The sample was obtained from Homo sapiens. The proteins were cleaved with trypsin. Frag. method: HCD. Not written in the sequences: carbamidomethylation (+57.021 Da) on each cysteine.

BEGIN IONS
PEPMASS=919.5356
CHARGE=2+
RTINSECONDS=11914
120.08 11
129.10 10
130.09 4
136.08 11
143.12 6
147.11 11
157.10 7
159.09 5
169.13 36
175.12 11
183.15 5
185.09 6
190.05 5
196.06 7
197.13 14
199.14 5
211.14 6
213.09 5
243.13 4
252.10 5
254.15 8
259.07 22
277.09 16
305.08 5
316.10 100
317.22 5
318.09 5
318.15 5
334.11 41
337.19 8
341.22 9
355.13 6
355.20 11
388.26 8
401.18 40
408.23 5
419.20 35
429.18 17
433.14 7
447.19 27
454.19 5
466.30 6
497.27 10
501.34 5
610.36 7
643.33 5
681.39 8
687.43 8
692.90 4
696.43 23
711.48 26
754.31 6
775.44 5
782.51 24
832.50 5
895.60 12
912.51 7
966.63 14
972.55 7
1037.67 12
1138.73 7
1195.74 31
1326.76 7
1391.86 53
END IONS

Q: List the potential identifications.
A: EM(+15.99)GLPVGTAAIAPIIAAVK
Confidence in the match: 0.90
Alternatives: -

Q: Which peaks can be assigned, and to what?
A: 147.11 y1 | 317.22 y3 | 388.26 y4 | 501.34 y5 | 711.48 y7 | 782.51 y8 | 895.60 y9 | 966.63 y10 | 1037.67 y11 | 1138.73 y12 | 1195.74 y13 | 1391.86 y15 | 696.43 y15^2+ | 277.09 b2 | 334.11 b3 | 447.19 b4 | 129.10 y1-H2O | 130.09 y1-NH3 | 687.43 y15-H2O^2+ | 213.09 b2-CH4SO | 259.07 b2-H2O | 316.10 b3-H2O | 429.18 b4-H2O | 419.20 a4 | 157.10 int VG | 169.13 int PV-CO | 183.15 int LP-CO | 197.13 int PV | 211.14 int LP | 254.15 int PVG | 318.15 int M(+15.99)GL | 355.20 int PVGT | 466.30 int PIIAA | 497.27 int PVGTAA

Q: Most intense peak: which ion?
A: Peak at m/z 316.10, assigned b3-H2O: the first 3 residues (EMG), charge 1+ after loss of water.

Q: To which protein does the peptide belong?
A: Zinc phosphodiesterase ELAC protein 2 (ELAC2, Q9BQ52), residues 261 to 279.

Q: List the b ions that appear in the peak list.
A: b2, b3 and b4.